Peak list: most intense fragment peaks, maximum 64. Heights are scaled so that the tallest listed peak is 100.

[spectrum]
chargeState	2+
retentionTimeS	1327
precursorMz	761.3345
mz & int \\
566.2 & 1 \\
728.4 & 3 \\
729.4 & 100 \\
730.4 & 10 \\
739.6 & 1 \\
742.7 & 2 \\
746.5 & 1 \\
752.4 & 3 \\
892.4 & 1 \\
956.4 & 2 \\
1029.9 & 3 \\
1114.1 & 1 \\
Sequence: (tmt)-GEYTM(ox)EYC(nem)R
P(correct): 60%
Neutral mass: 1520.654 Da
Peak labels:
752.4	p-H2O++
956.4	b6
566.2	y3

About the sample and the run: The sample is from Mus musculus. Peptides were generated by digestion with trypsin. The measurements used LTQ Orbitrap Velos as the mass spectrometer and CID for fragmentation. Expect fragment mass errors of up to 0.5 m/z.